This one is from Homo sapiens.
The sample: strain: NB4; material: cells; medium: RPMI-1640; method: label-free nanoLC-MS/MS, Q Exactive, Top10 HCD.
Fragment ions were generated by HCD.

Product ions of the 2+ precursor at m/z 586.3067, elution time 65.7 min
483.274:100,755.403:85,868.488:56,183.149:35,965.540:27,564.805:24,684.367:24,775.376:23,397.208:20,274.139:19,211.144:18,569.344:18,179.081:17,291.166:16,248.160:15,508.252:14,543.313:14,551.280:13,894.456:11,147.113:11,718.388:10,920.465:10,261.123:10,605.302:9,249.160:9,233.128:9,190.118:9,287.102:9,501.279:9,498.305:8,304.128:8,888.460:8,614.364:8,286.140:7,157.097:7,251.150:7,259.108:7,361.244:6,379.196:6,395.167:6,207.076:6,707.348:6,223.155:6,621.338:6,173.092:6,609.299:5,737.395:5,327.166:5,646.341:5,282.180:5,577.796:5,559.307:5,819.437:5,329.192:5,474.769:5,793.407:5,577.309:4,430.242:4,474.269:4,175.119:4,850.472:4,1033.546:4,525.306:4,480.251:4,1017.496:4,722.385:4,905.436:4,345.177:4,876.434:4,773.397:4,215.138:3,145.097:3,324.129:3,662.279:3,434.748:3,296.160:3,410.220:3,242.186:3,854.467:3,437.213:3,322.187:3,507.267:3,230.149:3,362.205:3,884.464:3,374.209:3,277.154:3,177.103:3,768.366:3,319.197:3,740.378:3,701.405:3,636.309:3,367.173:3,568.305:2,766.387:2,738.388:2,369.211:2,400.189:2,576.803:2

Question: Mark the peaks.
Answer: {"y9^2+": 483.274, "y7": 755.403, "y8": 868.488, "int(PL-28)": 183.149, "y9": 965.540, "y6": 684.367, "int(PLAD)": 397.208, "int(PL)": 211.144, "y5": 569.344, "a1": 179.081, "y2": 248.160, "y1": 147.113, "int(PLADAH)": 605.302, "y4": 498.305, "b2": 304.128, "int(HL)": 251.150, "y3": 361.244, "int(ADAH)": 395.167, "b1": 207.076, "int(HL-28)": 223.155, "y7-18": 737.395, "int(PLA)": 282.180, "p-17^2+": 577.796, "y9-18^2+ isotope": 474.769, "p-18^2+": 577.309, "y9-18^2+": 474.269, "y8-18": 850.472, "int(LT)": 215.138, "int(DAH)": 324.129, "y8^2+": 434.748, "int(DAHL)": 437.213, "int(AHL)": 322.187, "y2-18": 230.149}

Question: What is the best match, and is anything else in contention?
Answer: [+43.0058]-YPLADAHLTK [99%]

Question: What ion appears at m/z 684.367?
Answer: The peak at m/z 684.367 is the ion y6, which here means the last 6 residues (DAHLTK), charge 1+.

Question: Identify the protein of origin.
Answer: NHP2-like protein 1 (SNU13, P55769), residues 11 to 20.

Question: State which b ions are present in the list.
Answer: b1 and b2.

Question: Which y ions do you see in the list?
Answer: y1, y2, y3, y4, y5, y6, y7, y8 and y9.